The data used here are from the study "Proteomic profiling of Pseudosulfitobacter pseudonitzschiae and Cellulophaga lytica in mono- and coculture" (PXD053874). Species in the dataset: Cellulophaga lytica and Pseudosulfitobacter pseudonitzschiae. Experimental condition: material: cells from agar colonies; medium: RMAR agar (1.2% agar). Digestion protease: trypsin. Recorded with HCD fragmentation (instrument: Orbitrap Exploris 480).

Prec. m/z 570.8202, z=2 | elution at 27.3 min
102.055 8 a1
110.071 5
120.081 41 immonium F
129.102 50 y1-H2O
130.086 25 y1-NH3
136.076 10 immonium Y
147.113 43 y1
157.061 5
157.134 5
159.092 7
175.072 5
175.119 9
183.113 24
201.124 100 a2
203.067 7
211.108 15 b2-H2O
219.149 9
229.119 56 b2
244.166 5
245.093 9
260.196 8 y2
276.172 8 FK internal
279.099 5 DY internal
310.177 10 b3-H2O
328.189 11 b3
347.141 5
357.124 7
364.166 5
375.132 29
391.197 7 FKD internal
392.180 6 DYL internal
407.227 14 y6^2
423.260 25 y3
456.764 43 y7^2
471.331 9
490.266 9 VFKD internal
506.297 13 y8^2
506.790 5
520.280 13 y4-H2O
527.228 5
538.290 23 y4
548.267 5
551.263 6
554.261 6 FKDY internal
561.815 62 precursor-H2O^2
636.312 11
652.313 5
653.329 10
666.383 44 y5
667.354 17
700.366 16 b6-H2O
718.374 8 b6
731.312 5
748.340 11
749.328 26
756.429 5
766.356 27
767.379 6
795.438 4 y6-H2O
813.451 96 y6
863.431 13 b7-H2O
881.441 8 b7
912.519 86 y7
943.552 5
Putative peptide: EVVFKDYLK
ID confidence: very strong, 99%
Competing matches: -
Formula: C55H85N11O15
Calculated monoisotopic mass: 1139.6227 Da
Explained intensity: 75%
Backbone bonds with an ion: 8 of 8
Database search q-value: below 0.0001
Observed mass: 1139.626 Da
Order taken from the database: none